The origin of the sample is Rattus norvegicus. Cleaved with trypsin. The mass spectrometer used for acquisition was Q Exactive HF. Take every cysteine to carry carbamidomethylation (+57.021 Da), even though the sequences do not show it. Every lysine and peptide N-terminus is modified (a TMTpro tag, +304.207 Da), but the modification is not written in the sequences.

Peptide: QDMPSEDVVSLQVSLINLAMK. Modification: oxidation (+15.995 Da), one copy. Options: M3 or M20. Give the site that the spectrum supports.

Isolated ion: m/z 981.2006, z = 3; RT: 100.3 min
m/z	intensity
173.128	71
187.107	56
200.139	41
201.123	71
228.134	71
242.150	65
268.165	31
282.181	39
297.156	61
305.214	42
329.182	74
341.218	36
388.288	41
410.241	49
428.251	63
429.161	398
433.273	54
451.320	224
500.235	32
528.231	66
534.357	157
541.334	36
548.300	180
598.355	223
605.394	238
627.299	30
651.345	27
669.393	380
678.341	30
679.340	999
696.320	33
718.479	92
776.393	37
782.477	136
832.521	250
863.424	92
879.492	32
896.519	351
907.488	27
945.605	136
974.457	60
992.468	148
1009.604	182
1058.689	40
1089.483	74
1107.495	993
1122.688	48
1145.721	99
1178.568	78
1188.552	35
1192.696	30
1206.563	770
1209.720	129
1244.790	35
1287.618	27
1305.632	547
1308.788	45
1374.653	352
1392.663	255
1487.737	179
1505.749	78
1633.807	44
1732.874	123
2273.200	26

The site is M20: QDMPSEDVVSLQVSLINLAM[+15.9949]K. A fit to b3 at 679.340, b7 at 1107.495 and b8 at 1206.563 is obtained with M20 and not with M3.

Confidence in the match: 99%
Matched peaks: 679.340 -> b3, 1107.495 -> b7, 1206.563 -> b8, 1305.632 -> b9, 429.161 -> internal-PSED, 669.393 -> y3, 1374.653 -> b10-H2O, 896.519 -> y5, 1392.663 -> b10, 832.521 -> y5-CH4SO, 605.394 -> y3-CH4SO, 451.320 -> y1, 598.355 -> y2, 1009.604 -> y6, 548.300 -> b2, 1487.737 -> b11-H2O, 534.357 -> y2-CH4SO, 992.468 -> b6, 782.477 -> y4, 945.605 -> y6-CH4SO, 1209.720 -> y8, 1732.874 -> b13, 1145.721 -> y8-CH4SO, 718.479 -> y4-CH4SO, 863.424 -> b5, 1178.568 -> a8, 1505.749 -> b11, 1089.483 -> b7-H2O, 329.182 -> internal-SLQ, 173.128 -> internal-SL-CO, 228.134 -> internal-QV, 201.123 -> internal-SL, 528.231 -> internal-PSEDV, 242.150 -> internal-LQ, 428.251 -> internal-VSLQ, 974.457 -> b6-H2O, 187.107 -> internal-VS, 433.273 -> b1, 1122.688 -> y7, 1308.788 -> y9, 1633.807 -> b12, 305.214 -> cleaved tag, 200.139 -> internal-QV-CO, 1058.689 -> y7-CH4SO, 776.393 -> b4, 341.218 -> internal-LQV, 1188.552 -> b8-H2O, 1244.790 -> y9-CH4SO, 879.492 -> y5-NH3, 1192.696 -> y8-NH3, 627.299 -> internal-PSEDVV, 651.345 -> a3, 1287.618 -> b9-H2O, 2273.200 -> b18